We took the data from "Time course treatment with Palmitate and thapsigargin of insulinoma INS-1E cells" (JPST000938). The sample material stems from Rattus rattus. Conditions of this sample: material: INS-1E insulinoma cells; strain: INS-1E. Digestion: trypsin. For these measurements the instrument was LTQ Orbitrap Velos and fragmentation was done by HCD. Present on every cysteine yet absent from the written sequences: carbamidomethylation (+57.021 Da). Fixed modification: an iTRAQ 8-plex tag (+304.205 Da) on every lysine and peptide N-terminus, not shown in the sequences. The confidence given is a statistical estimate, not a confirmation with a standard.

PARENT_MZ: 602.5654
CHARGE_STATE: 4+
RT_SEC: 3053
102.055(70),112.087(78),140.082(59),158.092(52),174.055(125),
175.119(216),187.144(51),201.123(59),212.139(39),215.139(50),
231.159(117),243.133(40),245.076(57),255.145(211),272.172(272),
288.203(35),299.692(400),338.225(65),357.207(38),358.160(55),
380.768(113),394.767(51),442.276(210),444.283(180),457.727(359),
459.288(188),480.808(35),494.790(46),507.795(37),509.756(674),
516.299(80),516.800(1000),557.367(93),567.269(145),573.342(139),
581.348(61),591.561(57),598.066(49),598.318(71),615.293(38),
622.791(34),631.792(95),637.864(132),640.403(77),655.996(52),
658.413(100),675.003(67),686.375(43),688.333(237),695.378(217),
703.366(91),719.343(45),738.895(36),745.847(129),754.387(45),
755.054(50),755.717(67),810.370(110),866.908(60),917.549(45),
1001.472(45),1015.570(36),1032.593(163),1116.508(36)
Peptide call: RLTLEDLEDSW[Dioxidation]DRGIPR
Probability: 90%
Theoretical neutral mass: 2406.2446 Da
Precursor mass error: -5.0 ppm
Share of listed intensity explained: 83%
Backbone bonds with an ion: 15 of 16
Neutral mass: 2406.232 Da
Residues the ladder does not order: L2-T3
Peak annotations: 102.055: imm. E | 112.087: imm. R-NH3 | 158.092: y1-NH3 | 175.119: y1 | 187.144: internal-LT-CO | 215.139: internal-LT | 231.159: b1++ | 243.133: internal-LE | 245.076: internal-ED | 255.145: y2-NH3 | 272.172: y2 | 299.692: y5++ | 338.225: b3++ | 357.207: y6++ | 358.160: internal-LED | 394.767: b4++ | 442.276: y4 | 457.727: y7-NH3++ | 459.288: b5++ | 507.795: b6-H2O++ | 509.756: y8++ | 516.800: b6++ | 557.367: b2-NH3 | 567.269: y9++ | 573.342: b7++ | 581.348: y5-NH3 | 598.066: precursor-H2O++++ | 598.318: precursor-H2O++++ iso1 | 622.791: y10-H2O++ | 631.792: y10++ | 637.864: b8++ | 655.996: b13+++ | 658.413: b3-NH3 | 675.003: b14+++ | 686.375: b9-H2O++ | 688.333: y11++ | 695.378: b9++ | 738.895: b10++ | 745.847: y12++ | 810.370: y13++ | 866.908: y14++ | 1001.472: y8-NH3 | 1015.570: b6-NH3 | 1032.593: b6 | 1116.508: y9-NH3